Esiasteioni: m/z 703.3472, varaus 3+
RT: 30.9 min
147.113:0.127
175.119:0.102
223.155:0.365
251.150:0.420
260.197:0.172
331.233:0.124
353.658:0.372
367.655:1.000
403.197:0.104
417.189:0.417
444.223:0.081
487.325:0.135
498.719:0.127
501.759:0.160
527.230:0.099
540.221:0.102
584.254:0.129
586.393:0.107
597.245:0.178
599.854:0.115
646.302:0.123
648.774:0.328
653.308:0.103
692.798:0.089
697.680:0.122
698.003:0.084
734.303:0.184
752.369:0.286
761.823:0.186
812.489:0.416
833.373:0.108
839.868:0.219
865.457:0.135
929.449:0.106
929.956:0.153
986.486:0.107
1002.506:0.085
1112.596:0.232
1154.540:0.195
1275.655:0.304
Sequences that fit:
1) HIDC[Carbamidomethyl]AHVYGNEPEVGVALK | almost certain, 99%
Mods: carbamidomethylation on C4; Elemental formula: C92H142N26O29S; Monoisotopic mass: 2107.0157 Da; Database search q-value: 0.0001; Source protein: NADP-dependent oxidoreductase domain-containing protein (PSYICH_LOCUS6027, A0A9P0CJZ4); Taxon: Psylliodes chrysocephalus; Neutral mass: 2107.020 Da; Order not shown by the fragments: H1-I2, D3-A5, P12-E13
Ions assigned:
  147.113 y1
  223.155 a2
  251.150 b2
  260.197 y2
  331.233 y3
  367.655 b6(2+)
  417.189 b7(2+)
  487.325 y5
  498.719 b8(2+)
  527.230 b9(2+)
  584.254 b10(2+)
  586.393 y6
  597.245 b5
  648.774 b11(2+)
  734.303 b6
  761.823 b13(2+)
  812.489 y8
  833.373 b7
  839.868 b15(2+)
  929.449 y17(2+)
  929.956 y17(2+) M+1
  1112.596 y11
  1275.655 y12

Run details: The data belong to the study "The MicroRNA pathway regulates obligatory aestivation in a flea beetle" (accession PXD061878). Derived from Psylliodes chrysocephalus. Recorded for this sample: material: whole body, adult females (pool of 4). Digest: trypsin. Tandem mass spectra were obtained on Q Exactive by means of HCD fragmentation.